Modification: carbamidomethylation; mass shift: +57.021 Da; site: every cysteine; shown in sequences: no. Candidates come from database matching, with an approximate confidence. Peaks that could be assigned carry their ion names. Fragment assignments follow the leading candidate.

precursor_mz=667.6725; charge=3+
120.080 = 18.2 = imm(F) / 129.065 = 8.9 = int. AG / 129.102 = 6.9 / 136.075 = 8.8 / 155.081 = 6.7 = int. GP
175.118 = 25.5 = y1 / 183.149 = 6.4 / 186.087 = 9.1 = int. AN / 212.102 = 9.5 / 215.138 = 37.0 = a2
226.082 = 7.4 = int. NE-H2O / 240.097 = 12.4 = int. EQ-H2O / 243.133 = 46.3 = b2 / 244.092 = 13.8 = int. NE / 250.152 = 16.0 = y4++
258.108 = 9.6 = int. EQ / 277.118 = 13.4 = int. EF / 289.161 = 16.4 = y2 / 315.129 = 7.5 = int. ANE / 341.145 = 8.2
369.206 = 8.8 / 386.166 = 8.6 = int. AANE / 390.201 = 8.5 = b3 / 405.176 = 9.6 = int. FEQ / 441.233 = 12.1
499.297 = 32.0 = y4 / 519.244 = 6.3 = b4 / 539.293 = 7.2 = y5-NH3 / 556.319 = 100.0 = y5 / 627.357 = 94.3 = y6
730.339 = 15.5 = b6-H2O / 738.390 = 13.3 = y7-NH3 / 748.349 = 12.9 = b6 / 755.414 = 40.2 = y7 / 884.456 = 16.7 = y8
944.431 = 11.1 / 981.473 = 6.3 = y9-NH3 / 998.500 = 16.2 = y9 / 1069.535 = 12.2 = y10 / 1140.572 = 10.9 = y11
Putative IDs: {"IEFEQTLAANEQAGPINR": "confident, 99%"}
Elemental formula: C86H137N25O30 | Matched intensity: 90% | Bond coverage: 14 of 17 | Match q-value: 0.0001 | Measured neutral mass: 1999.996 Da | Order taken from the database: I1-E2, Q5-T6, P15-I16

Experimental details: The study covers Homo sapiens and Mus musculus. Digestion protease: trypsin. Mass spectrometer used: Orbitrap Exploris 480.